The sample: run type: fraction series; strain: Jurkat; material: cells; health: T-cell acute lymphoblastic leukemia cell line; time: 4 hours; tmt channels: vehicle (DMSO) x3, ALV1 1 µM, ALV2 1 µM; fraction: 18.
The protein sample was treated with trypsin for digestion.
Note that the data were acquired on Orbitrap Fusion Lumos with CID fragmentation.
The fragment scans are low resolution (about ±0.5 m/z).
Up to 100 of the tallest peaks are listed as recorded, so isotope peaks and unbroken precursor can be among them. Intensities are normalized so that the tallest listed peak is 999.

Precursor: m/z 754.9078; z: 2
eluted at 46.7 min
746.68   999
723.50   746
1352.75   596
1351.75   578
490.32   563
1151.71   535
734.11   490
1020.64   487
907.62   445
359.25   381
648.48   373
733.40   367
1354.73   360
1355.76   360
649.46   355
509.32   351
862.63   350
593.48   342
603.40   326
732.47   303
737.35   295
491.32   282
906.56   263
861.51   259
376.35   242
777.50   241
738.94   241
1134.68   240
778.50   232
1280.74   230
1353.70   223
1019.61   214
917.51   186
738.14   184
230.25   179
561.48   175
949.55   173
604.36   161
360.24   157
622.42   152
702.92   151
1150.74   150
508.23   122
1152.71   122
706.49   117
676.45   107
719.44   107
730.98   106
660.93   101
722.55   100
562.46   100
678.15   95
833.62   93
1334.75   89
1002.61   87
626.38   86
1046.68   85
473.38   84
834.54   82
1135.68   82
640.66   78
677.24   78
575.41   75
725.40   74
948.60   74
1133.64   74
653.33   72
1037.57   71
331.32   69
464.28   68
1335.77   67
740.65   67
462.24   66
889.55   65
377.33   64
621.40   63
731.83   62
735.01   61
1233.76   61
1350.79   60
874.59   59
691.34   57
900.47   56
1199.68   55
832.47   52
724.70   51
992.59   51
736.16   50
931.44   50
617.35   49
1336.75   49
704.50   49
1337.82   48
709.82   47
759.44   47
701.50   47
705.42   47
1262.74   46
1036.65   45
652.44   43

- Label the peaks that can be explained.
  b2 or y2 at 490.32, b1 at 359.25, y4 at 648.48, b3 at 603.40, b4 at 732.47, y6 at 906.56, b5 at 861.51, y1 at 376.35, y5 at 777.50, y7 at 1019.61, y3 at 561.48, b3 M+1 at 604.36, y8 at 1150.74, y7-NH3 at 1002.61, y2-NH3 at 473.38, a3 at 575.41, b6 at 948.60, a1 at 331.32, a2 at 462.24, y6-NH3 at 889.55, y1 M+1 at 377.33, a4 at 704.50, y5-H2O at 759.44

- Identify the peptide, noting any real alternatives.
  * [TMT6plex]-EMIEESANK[TMT6plex] (99%)